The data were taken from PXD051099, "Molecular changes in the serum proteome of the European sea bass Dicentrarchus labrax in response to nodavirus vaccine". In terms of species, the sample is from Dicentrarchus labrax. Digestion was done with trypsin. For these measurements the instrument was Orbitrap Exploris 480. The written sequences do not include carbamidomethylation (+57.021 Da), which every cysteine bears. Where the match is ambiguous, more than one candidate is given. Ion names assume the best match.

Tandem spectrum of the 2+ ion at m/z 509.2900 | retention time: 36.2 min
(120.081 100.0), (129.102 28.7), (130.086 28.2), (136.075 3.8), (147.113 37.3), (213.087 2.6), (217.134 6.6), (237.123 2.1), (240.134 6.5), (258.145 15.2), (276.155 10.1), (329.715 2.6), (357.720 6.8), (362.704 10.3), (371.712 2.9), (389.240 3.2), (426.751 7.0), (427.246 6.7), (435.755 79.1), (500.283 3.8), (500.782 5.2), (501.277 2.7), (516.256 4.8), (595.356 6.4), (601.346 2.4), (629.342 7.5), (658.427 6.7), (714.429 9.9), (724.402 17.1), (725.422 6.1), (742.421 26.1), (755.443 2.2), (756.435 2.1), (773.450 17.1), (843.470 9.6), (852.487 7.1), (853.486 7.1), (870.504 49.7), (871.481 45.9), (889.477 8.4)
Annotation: y1 +K 147.113, y2 +E 276.155, y3 +L 389.240, y5 +RL 658.427, y5++ 329.715, y6 +D 773.450, y7 +P 870.504, y7++ 435.755, b4 516.256, b5 +L 629.342, b6 +L 742.421, b6++ 371.712, y1-H2O 129.102, y1-NH3 130.086, y2-H2O 258.145, y6-H2O 755.443, y6-NH3 756.435, y7-H2O 852.487, y7-NH3 853.486, y7-H2O++ 426.751, y7-NH3++ 427.246, a2 217.134, a5 601.346, a6 714.429, p-H2O++ 500.283, p-NH3++ 500.782, int. PD 213.087, int. PDRLL 595.356, int. PDRLLE 724.402, imm F 120.081
Ranking:
1. FPDRLLEK (very strong)
PTMs: none
Elemental formula: C47H76N12O13
Theoretical neutral mass: 1016.5655 Da
Matched intensity: 83%
Observed mass: 1016.565 Da
Stretches of unproven order: none